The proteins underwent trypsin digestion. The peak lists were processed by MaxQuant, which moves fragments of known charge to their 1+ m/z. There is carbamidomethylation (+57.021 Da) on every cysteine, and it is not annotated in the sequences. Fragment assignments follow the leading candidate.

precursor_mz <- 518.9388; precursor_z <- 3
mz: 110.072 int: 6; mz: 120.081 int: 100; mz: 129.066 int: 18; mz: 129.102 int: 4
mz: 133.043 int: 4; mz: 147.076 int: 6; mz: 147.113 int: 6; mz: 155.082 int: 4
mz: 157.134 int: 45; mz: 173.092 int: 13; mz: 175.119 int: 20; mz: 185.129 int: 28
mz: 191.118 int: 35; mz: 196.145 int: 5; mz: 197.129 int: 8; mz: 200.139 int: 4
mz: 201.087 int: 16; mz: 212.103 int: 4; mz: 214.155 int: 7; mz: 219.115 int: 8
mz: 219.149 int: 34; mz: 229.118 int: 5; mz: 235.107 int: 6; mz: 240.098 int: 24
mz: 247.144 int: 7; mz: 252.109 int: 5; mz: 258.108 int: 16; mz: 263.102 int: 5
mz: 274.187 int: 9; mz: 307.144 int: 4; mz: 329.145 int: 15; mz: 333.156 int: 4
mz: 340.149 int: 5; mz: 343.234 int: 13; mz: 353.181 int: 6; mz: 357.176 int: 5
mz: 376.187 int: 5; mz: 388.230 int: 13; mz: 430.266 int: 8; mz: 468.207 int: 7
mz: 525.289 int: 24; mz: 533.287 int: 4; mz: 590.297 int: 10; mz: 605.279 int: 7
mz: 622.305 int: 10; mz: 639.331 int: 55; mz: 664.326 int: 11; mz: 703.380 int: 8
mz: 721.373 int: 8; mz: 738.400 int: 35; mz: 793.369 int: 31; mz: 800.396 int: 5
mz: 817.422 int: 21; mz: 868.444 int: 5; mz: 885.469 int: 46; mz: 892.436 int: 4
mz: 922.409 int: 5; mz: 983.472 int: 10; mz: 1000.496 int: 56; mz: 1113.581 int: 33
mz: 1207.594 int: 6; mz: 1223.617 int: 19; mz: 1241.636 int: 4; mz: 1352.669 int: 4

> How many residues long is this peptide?
The peptide is 13 residues long.

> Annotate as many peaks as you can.
  175.119 y1
  274.187 y2
  388.230 y3
  525.289 y4
  639.331 y5
  738.400 y6
  885.469 y7
  1000.496 y8
  1113.581 y9
  1241.636 y10
  185.129 b2
  622.305 y5-NH3
  868.444 y7-NH3
  983.472 y8-NH3
  1223.617 y10-H2O
  1352.669 y11-H2O
  157.134 a2
  173.092 internal AE-CO
  201.087 internal AE
  219.149 internal FV-CO
  229.118 internal LD
  235.107 internal DF-CO
  240.098 internal EQ-H2O
  247.144 internal FV
  252.109 internal NH
  258.108 internal EQ
  263.102 internal DF
  329.145 internal AEQ
  357.176 internal QLD
  376.187 internal LDF
  110.072 imm. H
  120.081 imm. F

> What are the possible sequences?
IAEQLDFVNHNVR
Estimated confidence: 99%
Close rivals: n/a

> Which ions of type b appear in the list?
b2.

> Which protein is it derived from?
Nucleobindin-2 isoform X1 (LOC118282307, A0A9R0DL69, Spodoptera frugiperda), residues 78 to 90; the same sequence is also encoded elsewhere (other genes: 3).